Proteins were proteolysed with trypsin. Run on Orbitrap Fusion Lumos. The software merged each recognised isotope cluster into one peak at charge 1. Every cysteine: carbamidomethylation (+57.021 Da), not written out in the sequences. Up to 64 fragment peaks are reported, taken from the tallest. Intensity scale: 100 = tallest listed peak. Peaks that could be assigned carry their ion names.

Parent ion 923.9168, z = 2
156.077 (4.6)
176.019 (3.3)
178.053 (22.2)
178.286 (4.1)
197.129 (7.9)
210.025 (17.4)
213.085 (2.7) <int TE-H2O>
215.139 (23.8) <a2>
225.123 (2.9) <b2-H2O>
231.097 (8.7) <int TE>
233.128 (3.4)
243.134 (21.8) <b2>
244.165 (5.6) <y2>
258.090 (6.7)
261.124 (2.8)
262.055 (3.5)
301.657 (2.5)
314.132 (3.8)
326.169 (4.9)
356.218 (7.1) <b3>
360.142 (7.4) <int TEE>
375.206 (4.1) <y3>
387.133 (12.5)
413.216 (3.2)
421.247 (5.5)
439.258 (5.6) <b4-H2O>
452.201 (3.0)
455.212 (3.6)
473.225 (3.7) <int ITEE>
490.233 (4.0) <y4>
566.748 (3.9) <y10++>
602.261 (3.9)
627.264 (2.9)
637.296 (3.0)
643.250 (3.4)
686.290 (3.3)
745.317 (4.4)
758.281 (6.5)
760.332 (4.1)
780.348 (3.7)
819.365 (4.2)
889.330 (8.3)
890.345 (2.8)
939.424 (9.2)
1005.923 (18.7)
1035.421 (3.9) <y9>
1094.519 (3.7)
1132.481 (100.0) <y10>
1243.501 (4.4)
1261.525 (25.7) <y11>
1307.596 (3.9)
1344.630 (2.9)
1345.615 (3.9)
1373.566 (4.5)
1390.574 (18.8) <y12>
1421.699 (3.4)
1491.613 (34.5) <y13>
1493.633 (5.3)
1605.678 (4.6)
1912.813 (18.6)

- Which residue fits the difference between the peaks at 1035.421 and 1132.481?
  A gap of 97.060 fits proline (P), residue mass 97.053.

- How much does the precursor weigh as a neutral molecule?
  A neutral mass of 1845.819 Da follows from (m/z − 1.00728) × 2.

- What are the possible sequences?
  EIITEEPSEEEADMPK (secure)